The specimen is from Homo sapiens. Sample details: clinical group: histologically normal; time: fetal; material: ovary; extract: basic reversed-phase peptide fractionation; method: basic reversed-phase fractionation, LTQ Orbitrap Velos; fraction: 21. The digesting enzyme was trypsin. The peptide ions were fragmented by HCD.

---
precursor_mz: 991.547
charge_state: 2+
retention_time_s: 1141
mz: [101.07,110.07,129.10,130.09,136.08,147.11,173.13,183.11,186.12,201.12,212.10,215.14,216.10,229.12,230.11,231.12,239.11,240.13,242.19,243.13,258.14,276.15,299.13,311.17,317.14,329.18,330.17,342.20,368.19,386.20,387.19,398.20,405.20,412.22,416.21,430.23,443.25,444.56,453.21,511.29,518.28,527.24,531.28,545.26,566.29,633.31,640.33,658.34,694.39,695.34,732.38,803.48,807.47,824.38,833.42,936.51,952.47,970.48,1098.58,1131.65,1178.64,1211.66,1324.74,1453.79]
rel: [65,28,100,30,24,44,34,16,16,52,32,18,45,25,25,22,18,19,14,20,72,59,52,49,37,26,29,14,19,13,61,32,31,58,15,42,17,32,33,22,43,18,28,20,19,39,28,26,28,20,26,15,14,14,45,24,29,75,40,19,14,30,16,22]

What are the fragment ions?
y1 = 147.11, y2 = 276.15, y3 = 405.20, y4 = 518.28, y5 = 633.31, y6 = 732.38, y7 = 833.42, y8 = 970.48, y9 = 1098.58, y10 = 1211.66, y11 = 1324.74, y12 = 1453.79, b2 = 201.12, b3 = 329.18, b4 = 430.23, b6 = 658.34, y1-H2O = 129.10, y1-NH3 = 130.09, y2-H2O = 258.14, y3-H2O = 387.19, y8-H2O = 952.47, b2-H2O = 183.11, b3-H2O = 311.17, b4-H2O = 412.22, b5-H2O = 511.29, b6-H2O = 640.33, b10-H2O = 1131.65, a2 = 173.13, int(QT-H2O) = 212.10, int(EI-CO) = 215.14, int(SQ) = 216.10, int(VE) = 229.12, int(QT) = 230.11, int(HT) = 239.11, int(LK) = 242.19, int(EI) = 243.13, int(SQT-H2O) = 299.13, int(SQT) = 317.14, int(TVE) = 330.17, int(VEI) = 342.20, int(SQTV) = 416.21, int(TVEI) = 443.25, int(HTVD) = 453.21, imm(Q) = 101.07, imm(H) = 110.07

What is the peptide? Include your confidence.
ISQTVEILKHTVDIEEK (99%)

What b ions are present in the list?
b2, b3, b4 and b6.

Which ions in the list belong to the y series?
y1, y2, y3, y4, y5, y6, y7, y8, y9, y10, y11 and y12.

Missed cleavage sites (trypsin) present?
Yes; the enzyme missed 1, after K9.

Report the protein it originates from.
Septin-5 (SEPTIN5, Q99719), residues 82 to 98.